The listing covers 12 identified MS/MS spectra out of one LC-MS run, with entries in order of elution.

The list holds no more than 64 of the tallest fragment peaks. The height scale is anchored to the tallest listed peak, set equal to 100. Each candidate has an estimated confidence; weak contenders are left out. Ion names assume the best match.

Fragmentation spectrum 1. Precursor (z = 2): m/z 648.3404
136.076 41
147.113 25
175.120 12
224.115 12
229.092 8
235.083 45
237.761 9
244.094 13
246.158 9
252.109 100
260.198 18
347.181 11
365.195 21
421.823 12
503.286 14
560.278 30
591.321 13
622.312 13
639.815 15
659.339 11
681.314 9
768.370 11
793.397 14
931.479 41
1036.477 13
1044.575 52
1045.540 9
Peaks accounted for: b2 (252.11), y9 (1044.58), b2-NH3 (235.08), y8 (931.48), y1 (147.11), b3 (365.20), y2 (260.20), y4 (503.29), b7 (793.40), b9 (1036.48), int. NE (244.09), y10(2+) (591.32), a2 (224.12), b3-H2O (347.18), int. NN (229.09)
Top candidate: NHLSNNLNEIK
Estimated confidence: 0.99
Mods: none
Matched intensity: 69%
Bond coverage: 6 of 10
Precursor neutral mass: 1294.666 Da

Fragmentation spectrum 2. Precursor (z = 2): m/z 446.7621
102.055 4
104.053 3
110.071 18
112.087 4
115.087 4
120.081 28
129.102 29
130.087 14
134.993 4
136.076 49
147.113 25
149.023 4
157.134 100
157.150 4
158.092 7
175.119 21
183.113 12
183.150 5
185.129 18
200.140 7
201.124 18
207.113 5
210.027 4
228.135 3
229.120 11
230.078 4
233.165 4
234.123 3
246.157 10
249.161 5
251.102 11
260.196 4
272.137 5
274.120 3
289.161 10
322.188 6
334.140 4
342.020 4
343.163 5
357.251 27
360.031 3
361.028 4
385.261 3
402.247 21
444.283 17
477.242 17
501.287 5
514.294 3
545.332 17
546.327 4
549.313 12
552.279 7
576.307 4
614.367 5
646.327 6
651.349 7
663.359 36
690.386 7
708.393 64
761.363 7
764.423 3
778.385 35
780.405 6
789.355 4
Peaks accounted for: a2 (157.13), y6 (708.39), imm(Y) (136.08), y1-H2O (129.10), y3 (357.25), y1 (147.11), b2 (185.13), y5 (545.33), y4 (444.28), y1-NH3 (130.09), y6-H2O (690.39), y2 (260.20)
Top candidate: AIYTSPIK
Estimated confidence: 0.99
Mods: none
Matched intensity: 46%
Bond coverage: 6 of 7
Precursor neutral mass: 891.510 Da

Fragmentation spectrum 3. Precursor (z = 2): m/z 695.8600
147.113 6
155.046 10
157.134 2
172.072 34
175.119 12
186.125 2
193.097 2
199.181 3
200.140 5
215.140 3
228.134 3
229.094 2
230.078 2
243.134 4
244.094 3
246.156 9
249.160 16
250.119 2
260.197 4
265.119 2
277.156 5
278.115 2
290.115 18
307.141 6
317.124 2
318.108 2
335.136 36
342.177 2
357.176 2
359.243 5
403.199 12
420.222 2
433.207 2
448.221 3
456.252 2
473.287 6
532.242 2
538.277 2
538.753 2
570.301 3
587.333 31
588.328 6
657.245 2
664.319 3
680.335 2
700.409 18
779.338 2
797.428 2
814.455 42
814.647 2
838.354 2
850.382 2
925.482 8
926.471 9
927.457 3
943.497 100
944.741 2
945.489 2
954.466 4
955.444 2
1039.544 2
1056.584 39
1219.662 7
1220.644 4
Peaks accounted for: y8 (943.50), y7 (814.46), y9 (1056.58), b3 (335.14), b2 (172.07), y5 (587.33), y6 (700.41), int. YI-CO (249.16), y1 (175.12), b2-NH3 (155.05), y2 (246.16), y8-NH3 (926.47), y8-H2O (925.48), y4 (473.29), a3 (307.14), int. YI (277.16), y3 (359.24), int. NI-CO (200.14), int. IE (243.13), y5-NH3 (570.30), int. EN (244.09), int. IE-CO (215.14), b4 (448.22), int. NI (228.13), a4 (420.22), int. NY (278.12), int. NN (229.09), y4-NH3 (456.25), int. IEN (357.18), b3-NH3 (318.11), y7-NH3 (797.43), int. NIN (342.18), int. NY-CO (250.12), b3-H2O (317.12)
Top candidate: GNYIENINNIAR
Estimated confidence: 0.99
Mods: none
Matched intensity: 80%
Bond coverage: 10 of 11
Precursor neutral mass: 1389.705 Da

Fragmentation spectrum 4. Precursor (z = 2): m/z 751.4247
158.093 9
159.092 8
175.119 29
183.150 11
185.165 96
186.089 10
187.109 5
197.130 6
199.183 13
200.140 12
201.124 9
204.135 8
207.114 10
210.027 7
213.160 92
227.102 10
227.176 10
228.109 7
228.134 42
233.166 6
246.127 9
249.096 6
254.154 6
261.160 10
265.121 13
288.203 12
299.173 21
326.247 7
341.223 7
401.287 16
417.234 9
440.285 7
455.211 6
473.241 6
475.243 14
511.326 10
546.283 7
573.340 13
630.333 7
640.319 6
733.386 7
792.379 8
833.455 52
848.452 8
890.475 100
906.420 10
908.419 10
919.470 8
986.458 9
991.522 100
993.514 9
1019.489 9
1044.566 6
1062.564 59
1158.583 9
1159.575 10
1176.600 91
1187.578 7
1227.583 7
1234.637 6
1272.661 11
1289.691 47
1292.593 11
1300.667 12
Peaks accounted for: y8 (890.48), y9 (991.52), a2 (185.17), b2 (213.16), y11 (1176.60), y10 (1062.56), y7 (833.46), y12 (1289.69), int. IN (228.13), y1 (175.12), int. INA (299.17), y3 (401.29), int. II-CO (199.18), y5 (573.34), y2 (288.20), int. IN-CO (200.14), y12-NH3 (1272.66), y11-NH3 (1159.58), int. NA (186.09), int. II (227.18), b5 (511.33), y1-NH3 (158.09), y7(2+) (417.23), y11-H2O (1158.58), b3 (326.25), b4 (440.29)
Top candidate: VIINATGPYGDIIR
Estimated confidence: 0.99
Mods: none
Matched intensity: 74%
Bond coverage: 10 of 13
Precursor neutral mass: 1500.835 Da

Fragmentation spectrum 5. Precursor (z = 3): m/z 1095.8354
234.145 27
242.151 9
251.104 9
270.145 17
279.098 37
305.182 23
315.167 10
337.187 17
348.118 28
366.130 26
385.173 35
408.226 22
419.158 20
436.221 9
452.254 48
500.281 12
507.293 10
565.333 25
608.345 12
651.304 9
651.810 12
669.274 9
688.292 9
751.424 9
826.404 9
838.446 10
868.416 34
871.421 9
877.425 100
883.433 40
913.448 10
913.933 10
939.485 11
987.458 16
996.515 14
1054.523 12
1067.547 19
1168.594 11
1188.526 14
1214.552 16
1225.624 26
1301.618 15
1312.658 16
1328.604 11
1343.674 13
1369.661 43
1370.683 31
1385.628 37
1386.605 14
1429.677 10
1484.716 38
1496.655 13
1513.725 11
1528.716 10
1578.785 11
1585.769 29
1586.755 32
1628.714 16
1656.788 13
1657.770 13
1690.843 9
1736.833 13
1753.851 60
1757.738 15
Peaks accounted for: y4 (452.25), y12 (1385.63), y2 (234.15), y5 (565.33), y3 (305.18), y10 (1214.55), y14 (1628.71), b8 (987.46), b11 (1301.62), y15 (1757.74), b10 (1188.53), y13-NH3 (1496.66), b14 (1657.77), b11(2+)+i (651.81), y9 (1054.52), y11 (1328.60), y8 (939.49), y7 (838.45), b13 (1528.72), int. ISN (315.17), b12 (1429.68), y6 (751.42), b11(2+) (651.30)
Top candidate: LKDENNC[+57.0215]ISNLQVEDQGNC[+57.0215]DTSWIFASK
Estimated confidence: 0.99
Mods: carbamidomethylation on C7 and carbamidomethylation on C19
Matched intensity: 30%
Bond coverage: 17 of 27
Precursor neutral mass: 3284.484 Da

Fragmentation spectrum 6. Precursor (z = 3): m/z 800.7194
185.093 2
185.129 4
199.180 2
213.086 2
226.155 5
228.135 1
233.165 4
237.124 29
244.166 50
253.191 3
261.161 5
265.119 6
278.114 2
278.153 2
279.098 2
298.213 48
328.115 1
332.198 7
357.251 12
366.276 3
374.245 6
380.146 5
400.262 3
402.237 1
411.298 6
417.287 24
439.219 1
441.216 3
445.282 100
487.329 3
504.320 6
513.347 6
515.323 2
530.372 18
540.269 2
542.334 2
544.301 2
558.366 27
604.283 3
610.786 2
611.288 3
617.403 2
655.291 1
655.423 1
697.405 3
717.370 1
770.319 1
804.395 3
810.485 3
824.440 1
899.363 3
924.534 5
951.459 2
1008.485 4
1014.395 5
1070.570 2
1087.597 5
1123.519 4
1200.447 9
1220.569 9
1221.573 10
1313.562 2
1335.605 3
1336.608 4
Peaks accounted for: y9 (1200.45), b4-H2O(2+) (226.16), b8 (924.53), y8 (1014.40), b9 (1087.60), b7 (810.49), b6 (697.41), y7 (899.36), y4 (540.27), b9(2+) (544.30), y10 (1313.56), b9-NH3 (1070.57), y3 (439.22), y5 (655.29), y6 (770.32)
Top candidate: KLNLNNINYIWDEDDTYEK
Estimated confidence: 0.90
Mods: none
Matched intensity: 10%
Bond coverage: 11 of 18
Precursor neutral mass: 2399.136 Da

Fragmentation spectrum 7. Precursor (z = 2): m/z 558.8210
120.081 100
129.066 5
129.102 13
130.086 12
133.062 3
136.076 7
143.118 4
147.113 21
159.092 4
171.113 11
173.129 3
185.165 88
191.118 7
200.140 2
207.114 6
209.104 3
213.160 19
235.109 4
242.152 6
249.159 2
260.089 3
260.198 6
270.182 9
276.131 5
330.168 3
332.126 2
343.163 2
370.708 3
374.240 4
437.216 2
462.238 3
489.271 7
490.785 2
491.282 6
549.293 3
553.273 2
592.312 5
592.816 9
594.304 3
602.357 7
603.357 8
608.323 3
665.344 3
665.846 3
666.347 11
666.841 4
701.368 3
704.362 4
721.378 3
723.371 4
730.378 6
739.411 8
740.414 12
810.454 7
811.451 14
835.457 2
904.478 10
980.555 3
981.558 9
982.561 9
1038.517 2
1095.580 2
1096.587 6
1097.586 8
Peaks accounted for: a2 (185.17), y1 (147.11), b2 (213.16), y1-H2O (129.10), y1-NH3 (130.09), y7 (904.48), y5 (704.36), imm(W) (159.09), int. SIE (330.17), y3 (462.24)
Top candidate: LVSIELWEK
Estimated confidence: 0.95
Mods: none
Matched intensity: 32%
Bond coverage: 4 of 8
Precursor neutral mass: 1115.627 Da

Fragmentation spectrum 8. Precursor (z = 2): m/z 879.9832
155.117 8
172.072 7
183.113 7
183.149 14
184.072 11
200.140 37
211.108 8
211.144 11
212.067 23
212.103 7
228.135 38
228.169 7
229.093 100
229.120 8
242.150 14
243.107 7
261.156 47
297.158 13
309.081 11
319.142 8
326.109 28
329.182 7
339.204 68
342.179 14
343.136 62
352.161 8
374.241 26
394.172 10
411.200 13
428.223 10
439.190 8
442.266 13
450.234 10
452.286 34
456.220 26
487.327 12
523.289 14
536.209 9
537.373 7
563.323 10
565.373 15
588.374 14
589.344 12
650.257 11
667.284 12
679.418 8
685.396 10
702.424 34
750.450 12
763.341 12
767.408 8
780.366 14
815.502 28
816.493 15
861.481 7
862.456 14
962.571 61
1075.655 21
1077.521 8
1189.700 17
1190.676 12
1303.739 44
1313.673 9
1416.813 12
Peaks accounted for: b2 (229.09), b3 (343.14), y8 (962.57), y2 (261.16), y11 (1303.74), int. NI (228.14), int. NI-CO (200.14), y6 (702.42), b3-NH3 (326.11), y7 (815.50), b4 (456.22), y3 (374.24), b2-NH3 (212.07), y9 (1075.66), y10 (1189.70), b7-NH3 (780.37), int. NNI (342.18), y5 (588.37), int. INTL (442.27), y12 (1416.81), b6-NH3 (667.28), y4 (487.33), y6-NH3 (685.40), b4-NH3 (439.19), int. INT (329.18)
Top candidate: NNNINNIFINTLINK
Estimated confidence: 0.99
Mods: none
Matched intensity: 60%
Bond coverage: 12 of 14
Precursor neutral mass: 1757.952 Da

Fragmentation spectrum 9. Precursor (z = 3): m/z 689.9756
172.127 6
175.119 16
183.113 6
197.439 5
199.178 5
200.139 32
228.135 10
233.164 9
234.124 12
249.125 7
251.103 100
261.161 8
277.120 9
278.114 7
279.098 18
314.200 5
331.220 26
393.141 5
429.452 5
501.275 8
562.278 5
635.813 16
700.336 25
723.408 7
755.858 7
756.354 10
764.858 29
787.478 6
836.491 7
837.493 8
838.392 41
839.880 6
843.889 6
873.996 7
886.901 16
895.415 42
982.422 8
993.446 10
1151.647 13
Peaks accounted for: a2 (251.10), y14(2+) (895.42), y13(2+) (838.39), int. IN-CO (200.14), y12(2+) (764.86), y2 (331.22), y11(2+) (700.34), b2 (279.10), y10(2+) (635.81), y14-NH3(2+) (886.90), y1 (175.12), y12-H2O(2+)+i (756.35), y8-NH3 (993.45), int. IN (228.14), int. FE (277.12), int. FI-CO (233.16), int. FI (261.16), int. YN (278.11), y12-H2O(2+) (755.86), int. FE-CO (249.13), y9(2+) (562.28), b3 (393.14)
Top candidate: DYNFEEFINSFESDRR
Estimated confidence: 0.99
Mods: none
Matched intensity: 79%
Bond coverage: 8 of 15
Precursor neutral mass: 2066.905 Da

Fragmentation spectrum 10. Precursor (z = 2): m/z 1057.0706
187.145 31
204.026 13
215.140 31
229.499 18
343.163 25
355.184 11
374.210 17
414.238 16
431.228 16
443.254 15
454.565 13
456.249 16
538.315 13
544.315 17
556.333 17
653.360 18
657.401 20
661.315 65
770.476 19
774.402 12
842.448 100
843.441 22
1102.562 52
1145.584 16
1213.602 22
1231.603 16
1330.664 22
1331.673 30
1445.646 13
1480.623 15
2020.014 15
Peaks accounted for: y7 (842.45), y9 (1102.56), a2 (187.15), b2 (215.14), y11+i (1331.67), int. DLN (343.16), y10-H2O (1213.60), y11 (1330.66), b6-NH3 (653.36), b5 (556.33), int. IDLN (456.25), y10 (1231.60), b4 (443.25), b5-H2O (538.32)
Top candidate: TLIDLNIVEPYPPLC[+57.0215]DIK
Estimated confidence: 0.90
Mods: carbamidomethylation on C15
Matched intensity: 56%
Bond coverage: 7 of 17
Precursor neutral mass: 2112.127 Da

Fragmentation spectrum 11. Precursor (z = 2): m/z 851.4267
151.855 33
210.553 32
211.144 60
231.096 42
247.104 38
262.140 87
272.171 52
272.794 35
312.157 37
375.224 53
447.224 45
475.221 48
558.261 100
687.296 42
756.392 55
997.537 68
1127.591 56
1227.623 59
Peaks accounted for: b5-H2O (558.26), y2 (262.14), y8 (997.54), y10 (1227.62), y6 (756.39), y3 (375.22), b4 (475.22), a4 (447.22), b6-H2O (687.30), int. TE (231.10), b3 (312.16)
Top candidate: [-17.0265]-QLSYTELQSFFIDK
Estimated confidence: 0.90
Mods: cyclisation to pyroglutamate on the N-terminus
Matched intensity: 67%
Bond coverage: 6 of 13
Precursor neutral mass: 1700.839 Da

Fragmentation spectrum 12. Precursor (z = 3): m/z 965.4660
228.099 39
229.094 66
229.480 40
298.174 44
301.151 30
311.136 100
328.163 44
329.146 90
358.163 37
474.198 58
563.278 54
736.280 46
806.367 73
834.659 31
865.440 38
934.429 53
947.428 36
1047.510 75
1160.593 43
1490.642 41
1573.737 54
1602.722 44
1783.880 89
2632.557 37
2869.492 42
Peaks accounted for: b3-H2O (311.14), b3 (329.15), y16 (1783.88), y10 (1047.51), y8 (806.37), int. GGN (229.09), b4-H2O (474.20), y6 (563.28), y9 (934.43), b6 (736.28), int. PLS (298.17), y11 (1160.59), b2 (228.10), int. DEL (358.16), a3 (301.15)
Top candidate: [+42.0106]-ANTYDELYVPLSYYILQNEGGNTSK
Estimated confidence: 0.90
Mods: acetylation on the N-terminus
Matched intensity: 69%
Bond coverage: 9 of 24
Precursor neutral mass: 2893.376 Da

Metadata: Conditions of this sample: organism: Plasmodium falciparum; strain: NF54; extract: streptavidin pull-down of biotinylated proteins; method: nanoLC-MS/MS Orbitrap Exploris 480 DDA positive mode. The peptides result from digestion with trypsin. The experiment used HCD for fragmentation.